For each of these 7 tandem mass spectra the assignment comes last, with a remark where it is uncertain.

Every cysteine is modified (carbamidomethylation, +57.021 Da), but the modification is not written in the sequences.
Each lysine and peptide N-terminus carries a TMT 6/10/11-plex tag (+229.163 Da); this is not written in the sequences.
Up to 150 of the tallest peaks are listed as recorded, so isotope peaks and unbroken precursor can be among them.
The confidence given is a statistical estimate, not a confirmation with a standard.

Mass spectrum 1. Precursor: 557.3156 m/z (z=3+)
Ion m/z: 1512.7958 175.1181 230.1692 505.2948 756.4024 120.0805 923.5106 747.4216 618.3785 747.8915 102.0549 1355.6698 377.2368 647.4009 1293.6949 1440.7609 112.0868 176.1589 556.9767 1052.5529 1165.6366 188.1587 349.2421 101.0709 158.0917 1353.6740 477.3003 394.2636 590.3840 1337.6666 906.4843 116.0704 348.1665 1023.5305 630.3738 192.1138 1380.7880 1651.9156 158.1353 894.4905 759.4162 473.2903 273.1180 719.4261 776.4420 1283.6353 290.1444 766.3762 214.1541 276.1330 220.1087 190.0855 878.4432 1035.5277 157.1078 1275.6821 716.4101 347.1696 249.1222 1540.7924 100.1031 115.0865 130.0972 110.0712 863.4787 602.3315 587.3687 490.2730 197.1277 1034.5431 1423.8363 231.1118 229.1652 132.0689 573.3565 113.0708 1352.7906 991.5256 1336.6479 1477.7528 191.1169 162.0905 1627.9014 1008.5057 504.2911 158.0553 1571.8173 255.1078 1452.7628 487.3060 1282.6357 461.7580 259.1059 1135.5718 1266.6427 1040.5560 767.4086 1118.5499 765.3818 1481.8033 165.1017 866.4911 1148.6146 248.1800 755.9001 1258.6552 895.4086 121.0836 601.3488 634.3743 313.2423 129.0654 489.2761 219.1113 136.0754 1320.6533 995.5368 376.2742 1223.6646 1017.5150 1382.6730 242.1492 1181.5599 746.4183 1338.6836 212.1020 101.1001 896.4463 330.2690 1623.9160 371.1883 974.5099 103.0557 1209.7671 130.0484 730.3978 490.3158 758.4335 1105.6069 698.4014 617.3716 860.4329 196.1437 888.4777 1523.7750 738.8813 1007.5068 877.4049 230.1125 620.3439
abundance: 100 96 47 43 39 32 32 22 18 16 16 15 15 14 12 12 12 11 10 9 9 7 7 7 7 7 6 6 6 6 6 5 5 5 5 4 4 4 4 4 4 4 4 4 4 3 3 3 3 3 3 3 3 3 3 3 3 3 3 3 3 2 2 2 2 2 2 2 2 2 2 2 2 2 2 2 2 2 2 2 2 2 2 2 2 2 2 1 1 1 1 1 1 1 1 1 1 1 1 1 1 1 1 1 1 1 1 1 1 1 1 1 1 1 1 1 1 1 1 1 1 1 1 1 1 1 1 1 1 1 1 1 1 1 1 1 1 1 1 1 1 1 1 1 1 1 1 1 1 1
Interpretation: FQIEFEKDR - 0.99
Theoretical neutral mass: 1668.9241 Da | Taxon: Nematostella vectensis
Labelled peaks:
- 175.1181: y1
- 230.1692: intact tag
- 505.2948: b2
- 120.0805: F immonium
- 923.5106: y5
- 747.4216: b4
- 618.3785: b3
- 102.0549: E immonium
- 377.2368: b1
- 647.4009: y3
- 1293.6949: y8
- 112.0868: R-NH3 immonium
- 1052.5529: y6
- 1165.6366: y7
- 349.2421: a1
- 101.0709: Q immonium
- 158.0917: y1-NH3
- 477.3003: a2
- 590.3840: a3
- 906.4843: y5-NH3
- 1023.5305: b6
- 630.3738: y3-NH3
- 1380.7880: b7
- 894.4905: b5
- 759.4162: y4-NH3
- 473.2903: KD internal
- 273.1180: y2-NH3
- 719.4261: a4
- 776.4420: y4
- 290.1444: y2
- 214.1541: QI-CO internal
- 1035.5277: y6-NH3
- 157.1078: y1-H2O
- 1275.6821: y8-H2O
- 602.3315: EKD internal
- 1034.5431: y6-H2O
- 1352.7906: a7
- 487.3060: EK internal
- 866.4911: a5
- 1148.6146: y7-NH3
- 121.0836: F immonium M+1
- 601.3488: b3-NH3
- 634.3743: FEK internal
- 995.5368: a6
- 242.1492: QI internal
- 371.1883: QIE internal
- 730.3978: b4-NH3
- 758.4335: y4-H2O

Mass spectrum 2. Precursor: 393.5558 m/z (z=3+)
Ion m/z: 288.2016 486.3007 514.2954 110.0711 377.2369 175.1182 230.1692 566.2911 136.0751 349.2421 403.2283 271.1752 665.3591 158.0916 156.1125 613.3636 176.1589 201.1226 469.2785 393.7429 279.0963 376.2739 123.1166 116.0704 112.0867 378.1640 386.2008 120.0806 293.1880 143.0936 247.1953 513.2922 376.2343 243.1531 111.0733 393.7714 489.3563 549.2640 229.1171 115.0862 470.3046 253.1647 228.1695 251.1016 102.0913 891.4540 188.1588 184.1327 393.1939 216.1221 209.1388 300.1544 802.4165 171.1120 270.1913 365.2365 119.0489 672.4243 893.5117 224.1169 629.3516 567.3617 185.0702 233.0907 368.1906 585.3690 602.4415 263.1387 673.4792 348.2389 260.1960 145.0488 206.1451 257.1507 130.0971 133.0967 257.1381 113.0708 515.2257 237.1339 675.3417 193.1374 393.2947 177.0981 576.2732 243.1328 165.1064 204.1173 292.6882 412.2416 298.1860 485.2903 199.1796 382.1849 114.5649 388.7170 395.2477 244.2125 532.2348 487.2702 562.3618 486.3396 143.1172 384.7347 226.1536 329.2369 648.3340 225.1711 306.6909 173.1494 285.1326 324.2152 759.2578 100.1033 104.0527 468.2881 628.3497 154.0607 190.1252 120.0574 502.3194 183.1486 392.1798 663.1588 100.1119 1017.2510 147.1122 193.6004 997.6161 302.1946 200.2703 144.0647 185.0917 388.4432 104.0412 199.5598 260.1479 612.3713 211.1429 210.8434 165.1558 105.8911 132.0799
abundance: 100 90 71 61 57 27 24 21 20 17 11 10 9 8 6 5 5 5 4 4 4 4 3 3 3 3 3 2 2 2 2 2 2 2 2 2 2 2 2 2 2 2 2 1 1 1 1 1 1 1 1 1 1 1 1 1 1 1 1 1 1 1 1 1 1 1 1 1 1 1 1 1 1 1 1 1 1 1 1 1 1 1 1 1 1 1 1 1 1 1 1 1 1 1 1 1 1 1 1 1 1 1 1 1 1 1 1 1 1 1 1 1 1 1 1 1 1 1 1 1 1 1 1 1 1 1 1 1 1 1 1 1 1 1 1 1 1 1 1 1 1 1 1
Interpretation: FHVYDLR - 0.99
Theoretical neutral mass: 1177.6447 Da | Taxon: Nematostella vectensis
Labelled peaks:
- 288.2016: y2
- 486.3007: a2
- 514.2954: b2
- 110.0711: H immonium
- 377.2369: b1
- 175.1182: y1
- 230.1692: intact tag
- 566.2911: y4
- 136.0751: Y immonium
- 349.2421: a1
- 403.2283: y3
- 271.1752: y2-NH3
- 665.3591: y5
- 158.0916: y1-NH3
- 613.3636: b3
- 201.1226: DL-CO internal
- 279.0963: YD internal
- 112.0867: R-NH3 immonium
- 378.1640: VYD internal
- 386.2008: y3-NH3
- 120.0806: F immonium
- 111.0733: H immonium M+1
- 549.2640: y4-NH3
- 229.1171: DL internal
- 251.1016: YD-CO internal
- 891.4540: b5
- 209.1388: HV-CO internal
- 802.4165: y6
- 270.1913: y2-H2O
- 585.3690: a3
- 263.1387: VY internal
- 515.2257: HVYD internal
- 237.1339: HV internal
- 388.7170: b4++
- 648.3340: y5-NH3
- 392.1798: YDL internal

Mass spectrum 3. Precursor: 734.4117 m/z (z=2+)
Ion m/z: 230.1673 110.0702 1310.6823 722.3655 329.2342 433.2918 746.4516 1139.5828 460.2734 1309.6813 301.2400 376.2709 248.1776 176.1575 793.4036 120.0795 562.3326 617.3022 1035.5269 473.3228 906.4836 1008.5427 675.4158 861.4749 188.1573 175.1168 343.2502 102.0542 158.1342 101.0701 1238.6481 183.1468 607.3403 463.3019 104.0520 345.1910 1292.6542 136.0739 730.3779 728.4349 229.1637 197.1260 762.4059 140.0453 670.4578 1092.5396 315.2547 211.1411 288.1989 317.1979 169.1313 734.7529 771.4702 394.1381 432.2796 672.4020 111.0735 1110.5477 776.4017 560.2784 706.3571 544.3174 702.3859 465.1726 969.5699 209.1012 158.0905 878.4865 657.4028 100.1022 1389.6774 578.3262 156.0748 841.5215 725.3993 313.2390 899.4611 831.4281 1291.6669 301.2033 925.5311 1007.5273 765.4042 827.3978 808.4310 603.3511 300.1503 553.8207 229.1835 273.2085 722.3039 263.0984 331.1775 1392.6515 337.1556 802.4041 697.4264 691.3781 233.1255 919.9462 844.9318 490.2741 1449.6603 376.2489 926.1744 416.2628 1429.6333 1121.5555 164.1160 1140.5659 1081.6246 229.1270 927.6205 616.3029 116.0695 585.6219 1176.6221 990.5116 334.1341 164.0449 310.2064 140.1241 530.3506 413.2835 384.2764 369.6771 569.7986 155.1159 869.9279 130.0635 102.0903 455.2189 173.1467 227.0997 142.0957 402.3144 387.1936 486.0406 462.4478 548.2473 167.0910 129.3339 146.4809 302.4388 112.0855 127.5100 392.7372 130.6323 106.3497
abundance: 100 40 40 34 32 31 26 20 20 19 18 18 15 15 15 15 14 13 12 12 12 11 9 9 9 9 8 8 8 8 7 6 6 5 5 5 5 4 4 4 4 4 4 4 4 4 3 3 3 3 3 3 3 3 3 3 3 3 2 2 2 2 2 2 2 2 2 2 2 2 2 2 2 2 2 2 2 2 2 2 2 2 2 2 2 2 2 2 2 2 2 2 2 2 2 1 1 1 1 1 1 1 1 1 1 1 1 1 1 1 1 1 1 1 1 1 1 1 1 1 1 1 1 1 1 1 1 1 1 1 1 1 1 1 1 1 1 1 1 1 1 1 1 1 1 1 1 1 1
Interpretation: VMFDALEGK - 0.99
Theoretical neutral mass: 1466.8209 Da | Taxon: Nematostella vectensis
Labelled peaks:
- 230.1673: intact tag
- 722.3655: b4
- 329.2342: b1
- 433.2918: y2
- 746.4516: y5
- 1139.5828: y8
- 460.2734: b2
- 301.2400: a1
- 376.2709: y1
- 793.4036: b5
- 120.0795: F immonium
- 562.3326: y3
- 1035.5269: b7
- 906.4836: b6
- 1008.5427: y7
- 675.4158: y4
- 861.4749: y6
- 102.0542: E immonium
- 607.3403: b3
- 104.0520: M immonium
- 728.4349: y5-H2O
- 1092.5396: b8
- 394.1381: MFD internal
- 432.2796: a2
- 544.3174: y3-H2O
- 465.1726: MFDA internal
- 878.4865: a6
- 657.4028: y4-H2O
- 725.3993: parent-H2O++
- 1007.5273: a7
- 765.4042: a5
- 300.1503: DAL internal
- 263.0984: FD internal
- 416.2628: y2-NH3
- 334.1341: FDA internal

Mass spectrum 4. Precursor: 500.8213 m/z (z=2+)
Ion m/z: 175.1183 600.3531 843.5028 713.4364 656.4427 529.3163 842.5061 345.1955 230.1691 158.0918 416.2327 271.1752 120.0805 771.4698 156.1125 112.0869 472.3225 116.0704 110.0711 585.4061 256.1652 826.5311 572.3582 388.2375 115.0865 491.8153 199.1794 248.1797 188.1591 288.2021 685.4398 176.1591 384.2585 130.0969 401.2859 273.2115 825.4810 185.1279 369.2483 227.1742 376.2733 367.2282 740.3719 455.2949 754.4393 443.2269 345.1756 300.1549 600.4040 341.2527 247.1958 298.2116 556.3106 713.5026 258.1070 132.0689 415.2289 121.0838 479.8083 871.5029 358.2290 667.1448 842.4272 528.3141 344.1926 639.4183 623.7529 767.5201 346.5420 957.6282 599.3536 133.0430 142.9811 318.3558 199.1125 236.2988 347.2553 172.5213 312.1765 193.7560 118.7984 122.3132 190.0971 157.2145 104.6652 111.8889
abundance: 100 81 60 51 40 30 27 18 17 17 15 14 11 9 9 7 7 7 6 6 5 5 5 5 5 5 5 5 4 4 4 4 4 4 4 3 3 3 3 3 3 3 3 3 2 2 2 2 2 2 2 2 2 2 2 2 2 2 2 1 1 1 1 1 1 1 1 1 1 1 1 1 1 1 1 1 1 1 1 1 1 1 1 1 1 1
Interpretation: DALALLR - 0.35; DALALIR - 0.30; DAIAILR - 0.30
These differ only by I and L, which have the same mass.
Labelled peaks for the first candidate:
- 175.1183: y1
- 600.3531: b4
- 713.4364: b5
- 656.4427: y6
- 529.3163: b3
- 345.1955: b1
- 230.1691: intact tag
- 158.0918: y1-NH3
- 416.2327: b2
- 271.1752: y2-NH3
- 112.0869: R-NH3 immonium
- 472.3225: y4
- 585.4061: y5
- 256.1652: ALA internal
- 572.3582: a4
- 388.2375: a2
- 491.8153: parent-H2O++
- 199.1794: LL-CO internal
- 288.2021: y2
- 685.4398: a5
- 384.2585: y3-NH3
- 401.2859: y3
- 185.1279: AL internal
- 369.2483: ALAL internal
- 227.1742: LL internal
- 455.2949: y4-NH3
- 298.2116: LAL internal
- 639.4183: y6-NH3

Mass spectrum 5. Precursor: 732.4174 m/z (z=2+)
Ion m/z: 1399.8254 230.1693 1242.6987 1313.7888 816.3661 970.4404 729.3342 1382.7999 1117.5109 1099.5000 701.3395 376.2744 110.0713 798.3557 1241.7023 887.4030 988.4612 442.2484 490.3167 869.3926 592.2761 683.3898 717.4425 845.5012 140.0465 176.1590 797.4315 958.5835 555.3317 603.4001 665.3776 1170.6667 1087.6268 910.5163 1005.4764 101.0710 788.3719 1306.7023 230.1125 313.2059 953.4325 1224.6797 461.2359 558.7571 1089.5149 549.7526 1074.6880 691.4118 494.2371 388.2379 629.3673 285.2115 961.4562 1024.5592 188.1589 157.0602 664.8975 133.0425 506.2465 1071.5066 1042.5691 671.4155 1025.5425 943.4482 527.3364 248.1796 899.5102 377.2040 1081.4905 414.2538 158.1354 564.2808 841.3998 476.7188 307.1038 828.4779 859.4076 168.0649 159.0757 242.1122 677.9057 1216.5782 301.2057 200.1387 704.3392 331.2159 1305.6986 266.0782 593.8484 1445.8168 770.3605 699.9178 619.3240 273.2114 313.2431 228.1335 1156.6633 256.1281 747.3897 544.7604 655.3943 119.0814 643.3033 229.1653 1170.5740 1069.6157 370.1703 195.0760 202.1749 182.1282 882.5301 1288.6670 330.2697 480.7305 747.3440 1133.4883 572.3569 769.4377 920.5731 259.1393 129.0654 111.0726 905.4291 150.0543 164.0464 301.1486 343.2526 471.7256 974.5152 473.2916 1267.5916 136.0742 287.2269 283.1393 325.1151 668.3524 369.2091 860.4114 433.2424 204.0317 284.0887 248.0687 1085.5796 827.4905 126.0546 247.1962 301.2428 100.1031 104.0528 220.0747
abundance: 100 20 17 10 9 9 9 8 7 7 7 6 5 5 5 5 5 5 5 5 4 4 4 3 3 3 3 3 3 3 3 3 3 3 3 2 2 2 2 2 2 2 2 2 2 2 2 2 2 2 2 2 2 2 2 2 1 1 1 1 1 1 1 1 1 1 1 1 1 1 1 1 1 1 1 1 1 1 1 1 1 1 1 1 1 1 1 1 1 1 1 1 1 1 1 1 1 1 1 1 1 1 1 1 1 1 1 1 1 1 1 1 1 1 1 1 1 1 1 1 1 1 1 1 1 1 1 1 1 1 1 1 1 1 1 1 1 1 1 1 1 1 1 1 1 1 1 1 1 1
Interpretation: M[+15.9949]ELQNLNK - 0.90
Theoretical neutral mass: 1462.8219 Da | Taxon: Nematostella vectensis
Labelled peaks:
- 230.1693: intact tag
- 376.2744: y1
- 442.2484: b2-CH4SO
- 490.3167: y2
- 683.3898: b4-CH4SO
- 717.4425: y4
- 845.5012: y5
- 797.4315: b5-CH4SO
- 958.5835: y6
- 555.3317: b3-CH4SO
- 603.4001: y3
- 1087.6268: y7
- 910.5163: b6-CH4SO
- 101.0710: Q immonium
- 1024.5592: b7-CH4SO
- 506.2465: b2
- 377.2040: b1
- 828.4779: y5-NH3
- 619.3240: b3
- 747.3897: b4
- 1069.6157: y7-H2O
- 974.5152: b6
- 473.2916: y2-NH3
- 104.0528: M immonium

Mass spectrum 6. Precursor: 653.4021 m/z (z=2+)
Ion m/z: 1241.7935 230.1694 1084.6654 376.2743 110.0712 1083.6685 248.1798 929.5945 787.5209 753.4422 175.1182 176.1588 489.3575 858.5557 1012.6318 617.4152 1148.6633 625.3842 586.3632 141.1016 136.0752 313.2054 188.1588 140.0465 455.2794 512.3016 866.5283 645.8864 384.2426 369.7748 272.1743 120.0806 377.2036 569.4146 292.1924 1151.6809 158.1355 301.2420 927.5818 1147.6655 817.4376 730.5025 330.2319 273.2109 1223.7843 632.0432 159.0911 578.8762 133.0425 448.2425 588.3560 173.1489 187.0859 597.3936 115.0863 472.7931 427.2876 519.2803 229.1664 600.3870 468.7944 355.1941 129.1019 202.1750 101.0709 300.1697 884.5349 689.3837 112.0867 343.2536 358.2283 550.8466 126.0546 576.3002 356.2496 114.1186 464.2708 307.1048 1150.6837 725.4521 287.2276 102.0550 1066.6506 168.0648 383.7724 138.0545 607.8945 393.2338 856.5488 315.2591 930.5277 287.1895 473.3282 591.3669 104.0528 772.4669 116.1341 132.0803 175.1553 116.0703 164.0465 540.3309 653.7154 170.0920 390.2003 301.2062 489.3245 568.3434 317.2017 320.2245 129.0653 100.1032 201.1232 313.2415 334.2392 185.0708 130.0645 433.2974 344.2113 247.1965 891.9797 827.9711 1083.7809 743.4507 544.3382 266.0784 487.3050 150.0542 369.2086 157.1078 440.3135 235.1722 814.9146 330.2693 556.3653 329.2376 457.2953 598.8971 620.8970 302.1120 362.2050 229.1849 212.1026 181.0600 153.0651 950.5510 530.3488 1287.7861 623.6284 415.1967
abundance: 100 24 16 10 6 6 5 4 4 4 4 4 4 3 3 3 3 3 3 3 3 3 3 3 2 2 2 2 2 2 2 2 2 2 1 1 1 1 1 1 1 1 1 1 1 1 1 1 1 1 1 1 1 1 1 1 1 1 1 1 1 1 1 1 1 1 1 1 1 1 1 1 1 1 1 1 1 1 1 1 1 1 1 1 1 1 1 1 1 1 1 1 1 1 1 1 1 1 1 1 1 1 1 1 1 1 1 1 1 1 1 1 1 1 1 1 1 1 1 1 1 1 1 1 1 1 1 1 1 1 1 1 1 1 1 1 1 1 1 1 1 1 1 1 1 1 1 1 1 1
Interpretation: M[+15.9949]AAGLQLK - 0.90
Theoretical neutral mass: 1304.7892 Da | Taxon: Nematostella vectensis
Labelled peaks:
- 230.1694: intact tag
- 376.2743: y1
- 929.5945: y7
- 787.5209: y5
- 753.4422: b6-CH4SO
- 489.3575: y2
- 858.5557: y6
- 617.4152: y3
- 625.3842: b5-CH4SO
- 455.2794: b3-CH4SO
- 512.3016: b4-CH4SO
- 866.5283: b7-CH4SO
- 384.2426: b2-CH4SO
- 377.2036: b1
- 817.4376: b6
- 730.5025: y4
- 448.2425: b2
- 519.2803: b3
- 600.3870: y3-NH3
- 101.0709: Q immonium
- 689.3837: b5
- 576.3002: b4
- 930.5277: b7
- 104.0528: M immonium

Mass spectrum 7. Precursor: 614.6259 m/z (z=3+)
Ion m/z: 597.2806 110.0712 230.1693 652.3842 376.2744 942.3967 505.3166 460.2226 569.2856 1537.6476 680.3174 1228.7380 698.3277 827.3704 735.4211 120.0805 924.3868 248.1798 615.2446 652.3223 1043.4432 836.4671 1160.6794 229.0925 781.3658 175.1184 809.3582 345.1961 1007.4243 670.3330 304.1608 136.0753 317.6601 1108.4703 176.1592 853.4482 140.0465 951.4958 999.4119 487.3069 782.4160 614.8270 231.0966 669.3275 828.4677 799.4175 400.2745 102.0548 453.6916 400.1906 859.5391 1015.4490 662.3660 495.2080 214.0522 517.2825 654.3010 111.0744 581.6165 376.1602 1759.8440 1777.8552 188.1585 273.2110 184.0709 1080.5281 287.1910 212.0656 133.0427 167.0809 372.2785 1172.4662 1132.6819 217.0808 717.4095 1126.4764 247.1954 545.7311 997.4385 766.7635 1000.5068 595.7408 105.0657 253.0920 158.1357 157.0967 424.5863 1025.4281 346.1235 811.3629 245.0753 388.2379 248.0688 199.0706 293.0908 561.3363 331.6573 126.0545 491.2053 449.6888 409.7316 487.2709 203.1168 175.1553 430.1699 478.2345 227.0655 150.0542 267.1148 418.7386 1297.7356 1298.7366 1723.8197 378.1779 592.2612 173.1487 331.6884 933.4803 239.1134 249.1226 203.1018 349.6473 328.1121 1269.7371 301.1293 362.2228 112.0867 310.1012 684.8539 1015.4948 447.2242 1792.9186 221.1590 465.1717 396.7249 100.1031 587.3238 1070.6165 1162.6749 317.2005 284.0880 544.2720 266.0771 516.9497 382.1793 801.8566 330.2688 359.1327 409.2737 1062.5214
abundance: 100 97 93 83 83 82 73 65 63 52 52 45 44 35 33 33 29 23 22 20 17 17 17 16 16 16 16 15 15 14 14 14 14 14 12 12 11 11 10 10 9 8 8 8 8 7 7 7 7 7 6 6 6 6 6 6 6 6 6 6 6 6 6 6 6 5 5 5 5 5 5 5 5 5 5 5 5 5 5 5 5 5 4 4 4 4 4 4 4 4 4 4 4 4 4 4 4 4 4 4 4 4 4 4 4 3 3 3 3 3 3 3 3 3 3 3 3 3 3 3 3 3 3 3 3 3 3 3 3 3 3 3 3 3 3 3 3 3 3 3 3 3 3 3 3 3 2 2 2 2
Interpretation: DDHTEDTM[+15.9949]FEK - 0.99
Theoretical neutral mass: 1840.8555 Da | Taxon: Nematostella vectensis
Labelled peaks:
- 597.2806: b3
- 110.0712: H immonium
- 230.1693: intact tag
- 652.3842: y3
- 376.2744: y1
- 942.3967: b6
- 505.3166: y2
- 460.2226: b2
- 569.2856: a3
- 680.3174: b4-H2O
- 698.3277: b4
- 827.3704: b5
- 735.4211: y4-CH4SO
- 120.0805: F immonium
- 924.3868: b6-H2O
- 1043.4432: b7
- 836.4671: y5-CH4SO
- 809.3582: b5-H2O
- 345.1961: b1
- 670.3330: a4
- 951.4958: y6-CH4SO
- 487.3069: y2-H2O
- 231.0966: TE internal
- 799.4175: y4
- 102.0548: E immonium
- 1015.4490: a7
- 111.0744: H immonium M+1
- 1172.4662: b8-H2O
- 217.0808: DT internal
- 1126.4764: b8-CH4SO
- 595.7408: b8++
- 253.0920: DH internal
- 1025.4281: b7-H2O
- 346.1235: TED internal
- 245.0753: ED internal
- 199.0706: DT-H2O internal
- 227.0655: ED-H2O internal
- 239.1134: HT internal
- 203.1018: TE-CO internal
- 328.1121: TED-H2O internal
- 1015.4948: y6
- 317.2005: a1

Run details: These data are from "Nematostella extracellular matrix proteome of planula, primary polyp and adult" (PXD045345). The sample derives from Nematostella vectensis. enzyme=trypsin. Recorded on Q Exactive.